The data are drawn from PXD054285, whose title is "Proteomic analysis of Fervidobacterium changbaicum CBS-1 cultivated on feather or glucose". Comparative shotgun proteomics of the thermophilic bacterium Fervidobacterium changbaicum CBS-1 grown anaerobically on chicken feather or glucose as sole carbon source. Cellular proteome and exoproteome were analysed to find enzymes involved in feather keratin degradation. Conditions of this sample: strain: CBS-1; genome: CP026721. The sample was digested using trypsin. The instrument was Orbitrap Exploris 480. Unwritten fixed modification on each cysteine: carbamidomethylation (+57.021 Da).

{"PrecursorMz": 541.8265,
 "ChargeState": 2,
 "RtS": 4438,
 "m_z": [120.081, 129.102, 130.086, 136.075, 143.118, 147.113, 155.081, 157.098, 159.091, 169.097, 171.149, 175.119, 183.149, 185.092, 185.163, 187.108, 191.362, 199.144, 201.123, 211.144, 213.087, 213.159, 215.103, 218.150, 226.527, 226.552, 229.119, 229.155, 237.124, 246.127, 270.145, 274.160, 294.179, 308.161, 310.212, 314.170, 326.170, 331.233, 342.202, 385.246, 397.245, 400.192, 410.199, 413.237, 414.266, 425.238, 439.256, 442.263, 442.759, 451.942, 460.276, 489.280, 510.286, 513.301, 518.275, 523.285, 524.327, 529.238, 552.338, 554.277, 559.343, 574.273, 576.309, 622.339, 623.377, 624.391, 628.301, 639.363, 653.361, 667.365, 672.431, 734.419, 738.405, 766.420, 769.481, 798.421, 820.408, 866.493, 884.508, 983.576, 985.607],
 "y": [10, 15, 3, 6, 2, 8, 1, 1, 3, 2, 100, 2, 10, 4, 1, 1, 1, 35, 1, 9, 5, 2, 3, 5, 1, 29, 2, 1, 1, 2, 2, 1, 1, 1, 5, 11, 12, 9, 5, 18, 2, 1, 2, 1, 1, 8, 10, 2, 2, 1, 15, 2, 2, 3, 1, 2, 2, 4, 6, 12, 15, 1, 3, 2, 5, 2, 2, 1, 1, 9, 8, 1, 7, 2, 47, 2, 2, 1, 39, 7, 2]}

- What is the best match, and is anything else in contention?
  VVDPLVELAK (firm)

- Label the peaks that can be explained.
  129.10 y_1-H2O+, 130.09 y_1-NH3+, 147.11 y_1+, 171.15 a_2+, 183.15 int(PL-CO), 185.09 int(DP-CO), 185.16 int(LV-CO), 187.11 int(VD-CO), 199.14 b_2+, 201.12 y_2-NH3+, 211.14 int(PL), 213.09 int(DP), 213.16 int(LV), 215.10 int(VD), 218.15 y_2+, 229.12 int(VE), 310.21 int(PLV), 314.17 b_3+, 326.17 int(DPL), 331.23 y_3+, 342.20 int(LVE), 385.25 y_7++, 413.24 int(VELA), 425.24 int(VDPL), 439.26 int(PLVE), 442.26 y_4-H2O+, 442.76 y_8++, 460.28 y_4+, 552.34 int(PLVEL), 559.34 y_5+, 623.38 b_6+, 672.43 y_6+, 769.48 y_7+, 866.49 y_8-H2O+, 884.51 y_8+, 983.58 y_9+

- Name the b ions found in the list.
  b2, b3 and b6.

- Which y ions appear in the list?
  y1, y2, y3, y4, y5, y6, y7, y8 and y9.